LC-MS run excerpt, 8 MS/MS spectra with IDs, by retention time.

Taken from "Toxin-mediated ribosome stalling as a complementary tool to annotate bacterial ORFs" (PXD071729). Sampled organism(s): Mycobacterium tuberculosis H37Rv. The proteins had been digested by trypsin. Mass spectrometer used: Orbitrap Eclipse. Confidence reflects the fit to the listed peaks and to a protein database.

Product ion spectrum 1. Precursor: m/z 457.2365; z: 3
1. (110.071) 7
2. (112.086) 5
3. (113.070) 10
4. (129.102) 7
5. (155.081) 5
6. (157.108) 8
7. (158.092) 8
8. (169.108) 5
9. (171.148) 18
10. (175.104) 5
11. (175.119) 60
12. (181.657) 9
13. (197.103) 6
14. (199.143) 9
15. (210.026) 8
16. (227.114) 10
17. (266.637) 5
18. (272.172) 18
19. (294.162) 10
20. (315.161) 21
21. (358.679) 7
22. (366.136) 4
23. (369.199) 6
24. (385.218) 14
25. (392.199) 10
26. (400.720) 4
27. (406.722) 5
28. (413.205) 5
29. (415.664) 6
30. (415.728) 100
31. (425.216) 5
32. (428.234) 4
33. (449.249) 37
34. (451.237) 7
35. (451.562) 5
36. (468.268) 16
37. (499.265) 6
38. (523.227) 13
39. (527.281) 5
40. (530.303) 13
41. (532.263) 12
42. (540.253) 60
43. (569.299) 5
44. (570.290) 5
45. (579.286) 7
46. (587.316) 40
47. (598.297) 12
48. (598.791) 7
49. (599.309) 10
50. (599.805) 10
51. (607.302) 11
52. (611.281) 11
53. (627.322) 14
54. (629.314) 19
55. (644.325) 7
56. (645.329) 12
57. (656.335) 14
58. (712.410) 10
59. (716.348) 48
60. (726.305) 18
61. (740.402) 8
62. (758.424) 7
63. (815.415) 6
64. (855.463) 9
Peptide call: RGPGGDSRPSLDR [fairly high, 90%]
Calculated monoisotopic mass: 1368.6858 Da; Protein match: Carotenoid cleavage oxygenase (Rv0654, P9WPR5)
Marked peaks:
175.119,y1
587.316,y5
294.162,y5 2+
415.728,y7 2+
607.302,y12 2+
540.253,b6
392.199,b8 2+
598.297,b12 2+
157.108,y1-H2O
158.092,y1-NH3
385.218,y3-H2O
570.290,y5-NH3
406.722,y7-H2O 2+
598.791,y12-NH3 2+
197.103,b2-NH3
523.227,b6-NH3
532.263,b11-NH3 2+
451.237,prec-H2O 3+
451.562,prec-NH3 3+
155.081,GP internal
413.205,PSLD internal
112.086,imm R-NH3
Another precursor seems to contribute: VVSPYGHR [z=2] - b2 199.143, y3 369.199, y5 629.314, y6 716.348, y7 815.415

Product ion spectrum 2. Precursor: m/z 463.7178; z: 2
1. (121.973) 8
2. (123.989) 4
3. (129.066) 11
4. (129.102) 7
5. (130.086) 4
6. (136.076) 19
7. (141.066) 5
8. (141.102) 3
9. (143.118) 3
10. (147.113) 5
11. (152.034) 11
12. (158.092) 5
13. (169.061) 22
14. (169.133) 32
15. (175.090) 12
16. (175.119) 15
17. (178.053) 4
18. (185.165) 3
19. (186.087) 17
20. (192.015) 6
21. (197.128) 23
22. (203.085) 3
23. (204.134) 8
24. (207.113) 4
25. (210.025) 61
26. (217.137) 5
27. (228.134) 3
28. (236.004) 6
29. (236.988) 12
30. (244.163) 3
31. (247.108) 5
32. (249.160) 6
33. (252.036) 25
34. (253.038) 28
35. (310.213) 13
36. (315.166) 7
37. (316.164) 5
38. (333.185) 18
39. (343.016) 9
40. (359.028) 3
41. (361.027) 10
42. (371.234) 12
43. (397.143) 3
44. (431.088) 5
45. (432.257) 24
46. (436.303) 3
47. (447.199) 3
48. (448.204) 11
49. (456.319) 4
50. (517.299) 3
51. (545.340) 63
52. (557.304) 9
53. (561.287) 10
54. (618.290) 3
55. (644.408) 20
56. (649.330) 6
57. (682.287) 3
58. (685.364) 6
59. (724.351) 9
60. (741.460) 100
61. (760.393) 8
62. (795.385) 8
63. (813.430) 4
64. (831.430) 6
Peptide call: MAYIDEGK [fairly high, 90%]
Calculated monoisotopic mass: 925.4215 Da; Protein match: Haloalkane dehalogenase 3 (dhaA, P9WMR9)
Marked peaks:
147.113,y1
204.134,y2
448.204,y4
561.287,y5
724.351,y6
795.385,y7
203.085,b2
129.102,y1-H2O
130.086,y1-NH3
315.166,y3-H2O
175.090,a2
136.076,imm Y
Another precursor seems to contribute: GQPVLVGTR [z=2] - y1 175.119, b2 186.087, y3 333.185, y4 432.257, y5 545.340, y6 644.408, y7 741.460

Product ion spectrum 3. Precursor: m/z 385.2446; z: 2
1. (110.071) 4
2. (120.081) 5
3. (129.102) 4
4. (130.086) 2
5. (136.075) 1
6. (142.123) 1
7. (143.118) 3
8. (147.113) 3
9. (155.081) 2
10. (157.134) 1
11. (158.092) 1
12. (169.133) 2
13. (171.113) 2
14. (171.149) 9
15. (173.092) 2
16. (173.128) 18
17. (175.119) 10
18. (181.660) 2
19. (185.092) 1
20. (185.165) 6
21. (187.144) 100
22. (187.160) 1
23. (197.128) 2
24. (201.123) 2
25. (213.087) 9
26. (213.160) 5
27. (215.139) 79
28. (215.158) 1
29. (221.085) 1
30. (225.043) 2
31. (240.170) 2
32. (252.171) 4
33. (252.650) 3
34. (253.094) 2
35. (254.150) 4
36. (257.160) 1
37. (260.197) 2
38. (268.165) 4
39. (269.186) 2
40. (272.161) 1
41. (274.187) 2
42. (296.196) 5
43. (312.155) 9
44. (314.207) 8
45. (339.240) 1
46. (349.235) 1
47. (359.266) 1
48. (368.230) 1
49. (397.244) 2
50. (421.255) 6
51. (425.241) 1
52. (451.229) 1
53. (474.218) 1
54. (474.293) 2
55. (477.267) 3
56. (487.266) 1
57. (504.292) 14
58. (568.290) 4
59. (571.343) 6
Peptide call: VVPDVLK [fairly high, 90%]
Calculated monoisotopic mass: 768.4745 Da; Protein match: cysteine-S-conjugate beta-lyase (Rv0075, O53620)
Marked peaks:
147.113,y1
260.197,y2
359.266,y3
474.293,y4
571.343,y5
296.196,b3
129.102,y1-H2O
130.086,y1-NH3
171.149,a2

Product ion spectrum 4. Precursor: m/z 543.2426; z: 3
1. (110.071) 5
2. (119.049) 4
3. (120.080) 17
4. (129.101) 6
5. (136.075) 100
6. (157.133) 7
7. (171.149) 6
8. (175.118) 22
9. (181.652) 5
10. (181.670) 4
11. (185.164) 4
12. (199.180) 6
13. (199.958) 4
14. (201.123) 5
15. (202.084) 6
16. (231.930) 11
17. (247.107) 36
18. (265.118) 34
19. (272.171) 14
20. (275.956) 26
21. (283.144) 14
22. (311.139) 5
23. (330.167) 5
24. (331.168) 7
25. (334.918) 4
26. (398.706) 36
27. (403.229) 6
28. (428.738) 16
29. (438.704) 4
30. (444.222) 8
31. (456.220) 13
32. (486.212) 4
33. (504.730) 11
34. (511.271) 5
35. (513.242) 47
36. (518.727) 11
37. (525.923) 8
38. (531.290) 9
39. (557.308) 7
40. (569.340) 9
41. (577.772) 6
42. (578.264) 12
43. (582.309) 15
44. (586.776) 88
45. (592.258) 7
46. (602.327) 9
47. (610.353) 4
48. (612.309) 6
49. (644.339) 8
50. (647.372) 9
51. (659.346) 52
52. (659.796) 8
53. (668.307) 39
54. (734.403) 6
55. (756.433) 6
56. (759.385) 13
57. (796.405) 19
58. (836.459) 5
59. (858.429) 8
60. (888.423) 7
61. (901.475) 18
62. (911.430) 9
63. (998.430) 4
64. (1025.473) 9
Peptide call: EYYFNDHGAQIDR [high, 99%]
Calculated monoisotopic mass: 1626.7063 Da; Protein match: Arginine--tRNA ligase (argS, P9WFW5)
Marked peaks:
175.118,y1
403.229,y3
531.290,y4
602.327,y5
659.346,y6
796.405,y7
398.706,y7 2+
911.430,y8
456.220,y8 2+
1025.473,y9
513.242,y9 2+
586.776,y10 2+
668.307,y11 2+
504.730,y9-NH3 2+
577.772,y10-H2O 2+
578.264,y10-NH3 2+
659.796,y11-NH3 2+
265.118,a2
283.144,YF-CO internal
311.139,YF internal
110.071,imm H
120.080,imm F
136.075,imm Y
Another precursor seems to contribute: M[Oxidation]LHLAPNTSSNIVSK [z=3] - b4 511.271, b5 582.309, y6 647.372, y7 734.403

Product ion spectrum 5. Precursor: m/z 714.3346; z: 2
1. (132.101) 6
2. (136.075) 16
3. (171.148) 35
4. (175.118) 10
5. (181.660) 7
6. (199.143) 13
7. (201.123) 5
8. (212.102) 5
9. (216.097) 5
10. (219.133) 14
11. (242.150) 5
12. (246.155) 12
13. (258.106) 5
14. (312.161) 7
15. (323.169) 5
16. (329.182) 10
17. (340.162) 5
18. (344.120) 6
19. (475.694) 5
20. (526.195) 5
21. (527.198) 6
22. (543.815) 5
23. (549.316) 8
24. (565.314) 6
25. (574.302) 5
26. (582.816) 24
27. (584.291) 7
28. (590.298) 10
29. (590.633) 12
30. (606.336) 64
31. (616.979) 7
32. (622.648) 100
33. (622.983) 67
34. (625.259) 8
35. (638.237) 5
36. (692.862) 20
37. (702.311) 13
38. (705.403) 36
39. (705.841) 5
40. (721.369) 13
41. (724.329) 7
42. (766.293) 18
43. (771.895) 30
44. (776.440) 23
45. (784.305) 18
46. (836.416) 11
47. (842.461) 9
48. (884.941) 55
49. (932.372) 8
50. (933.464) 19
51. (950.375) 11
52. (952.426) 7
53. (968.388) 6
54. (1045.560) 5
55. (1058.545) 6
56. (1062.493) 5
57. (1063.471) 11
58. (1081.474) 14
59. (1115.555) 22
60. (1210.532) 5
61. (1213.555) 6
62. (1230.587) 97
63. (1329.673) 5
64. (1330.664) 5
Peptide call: EQTC[Carbamidomethyl]HQPSLQSL [fairly high, 90%]
Calculated monoisotopic mass: 1426.6511 Da; Protein match: Protein NrdI (nrdI, P9WIZ3)
Marked peaks:
132.101,y1
219.133,y2
258.106,b2
784.305,b6
968.388,b8
1081.474,b9
201.123,y2-H2O
329.182,y3-H2O
638.237,b5-H2O
766.293,b6-H2O
950.375,b8-H2O
475.694,b8-H2O 2+
1063.471,b9-H2O

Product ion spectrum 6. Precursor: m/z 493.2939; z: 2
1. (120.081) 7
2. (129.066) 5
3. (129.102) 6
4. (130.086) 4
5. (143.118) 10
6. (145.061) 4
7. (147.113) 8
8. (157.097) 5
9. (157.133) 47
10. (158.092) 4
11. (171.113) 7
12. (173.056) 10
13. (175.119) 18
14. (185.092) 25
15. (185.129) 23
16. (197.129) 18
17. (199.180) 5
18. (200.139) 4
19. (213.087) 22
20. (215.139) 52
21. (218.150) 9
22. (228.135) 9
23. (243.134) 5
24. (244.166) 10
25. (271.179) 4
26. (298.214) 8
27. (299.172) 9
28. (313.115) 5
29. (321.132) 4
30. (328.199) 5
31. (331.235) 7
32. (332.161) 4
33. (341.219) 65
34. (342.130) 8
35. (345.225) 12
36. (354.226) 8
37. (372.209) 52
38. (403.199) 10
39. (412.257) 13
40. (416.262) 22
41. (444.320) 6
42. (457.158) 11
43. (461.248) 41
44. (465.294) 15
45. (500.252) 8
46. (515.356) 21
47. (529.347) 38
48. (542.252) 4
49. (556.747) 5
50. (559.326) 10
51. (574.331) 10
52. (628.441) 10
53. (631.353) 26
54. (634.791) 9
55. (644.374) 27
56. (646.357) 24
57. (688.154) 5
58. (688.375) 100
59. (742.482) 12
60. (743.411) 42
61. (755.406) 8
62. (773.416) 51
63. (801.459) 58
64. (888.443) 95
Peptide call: ALLGGLGAASR [high, 99%]
Calculated monoisotopic mass: 984.5716 Da
Marked peaks:
175.119,y1
461.248,y5
574.331,y6
631.353,y7
688.375,y8
801.459,y9
185.129,b2
298.214,b3
412.257,b5
158.092,y1-NH3
157.133,a2
228.135,LGG internal
299.172,GLGA internal
Another precursor seems to contribute: EIPSFAPPK [z=2] - y1 147.113, b2 243.134, y2 244.166, y3 341.219, y5 559.326, y6 646.357, y7 743.411

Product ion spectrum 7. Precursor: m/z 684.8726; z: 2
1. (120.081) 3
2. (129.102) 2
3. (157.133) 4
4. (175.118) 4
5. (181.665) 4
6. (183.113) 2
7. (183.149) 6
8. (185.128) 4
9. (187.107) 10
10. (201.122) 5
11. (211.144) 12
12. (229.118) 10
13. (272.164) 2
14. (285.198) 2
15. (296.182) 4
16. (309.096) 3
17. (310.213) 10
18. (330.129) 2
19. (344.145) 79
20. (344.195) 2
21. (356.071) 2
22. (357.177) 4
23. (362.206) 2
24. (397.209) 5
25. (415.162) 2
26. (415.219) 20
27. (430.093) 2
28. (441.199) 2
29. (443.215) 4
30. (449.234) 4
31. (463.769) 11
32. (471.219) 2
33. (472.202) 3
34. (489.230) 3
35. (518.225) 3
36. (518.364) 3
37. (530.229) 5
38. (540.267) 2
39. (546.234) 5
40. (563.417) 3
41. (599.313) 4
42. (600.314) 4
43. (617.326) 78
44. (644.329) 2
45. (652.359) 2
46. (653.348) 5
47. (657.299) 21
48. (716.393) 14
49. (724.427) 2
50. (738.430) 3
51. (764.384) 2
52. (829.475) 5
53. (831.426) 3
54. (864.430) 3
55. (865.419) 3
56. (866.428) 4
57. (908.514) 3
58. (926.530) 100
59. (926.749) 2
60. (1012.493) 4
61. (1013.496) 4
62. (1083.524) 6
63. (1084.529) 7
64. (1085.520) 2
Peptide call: LDDVPLVPASTNK [high, 99%]
Calculated monoisotopic mass: 1367.7296 Da; Protein match: Carboxypeptidase Rv3627c (Rv3627c, O06380)
Marked peaks:
362.206,y3
449.234,y4
617.326,y6
716.393,y7
829.475,y8
926.530,y9
463.769,y9 2+
229.118,b2
344.145,b3
443.215,b4
540.267,b5
653.348,b6
129.102,y1-H2O
344.195,y3-H2O
599.313,y6-H2O
908.514,y9-H2O
201.122,a2
415.219,a4
183.149,PL-CO internal
211.144,PL internal
310.213,VPL internal
330.129,DDV internal
357.177,PAST internal
471.219,PASTN internal

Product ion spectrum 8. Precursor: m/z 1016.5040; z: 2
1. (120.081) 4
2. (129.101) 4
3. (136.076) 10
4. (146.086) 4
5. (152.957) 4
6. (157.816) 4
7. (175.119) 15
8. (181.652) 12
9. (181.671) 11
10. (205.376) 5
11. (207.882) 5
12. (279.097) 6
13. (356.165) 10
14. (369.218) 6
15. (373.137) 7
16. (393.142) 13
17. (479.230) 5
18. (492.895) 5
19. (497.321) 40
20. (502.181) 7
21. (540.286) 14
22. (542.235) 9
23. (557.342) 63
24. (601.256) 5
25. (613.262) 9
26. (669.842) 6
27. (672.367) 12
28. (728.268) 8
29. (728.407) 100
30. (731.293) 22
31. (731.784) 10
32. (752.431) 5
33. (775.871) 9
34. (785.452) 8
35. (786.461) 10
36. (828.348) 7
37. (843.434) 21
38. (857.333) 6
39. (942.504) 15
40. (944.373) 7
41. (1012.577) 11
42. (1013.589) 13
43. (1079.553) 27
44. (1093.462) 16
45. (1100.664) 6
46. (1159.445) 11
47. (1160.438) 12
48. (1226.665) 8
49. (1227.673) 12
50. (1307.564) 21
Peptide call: YDNIDGQDVNIIDPTAIR [fairly high, 90%]
Calculated monoisotopic mass: 2030.9909 Da; Protein match: Possible conserved protein CpsA (cpsA, O06347)
Marked peaks:
175.119,y1
557.342,y5
672.367,y6
785.452,y7
1012.577,y9
1226.665,y11
279.097,b2
393.142,b3
136.076,imm Y
1013.589,y9 iso1
1227.673,y11 iso1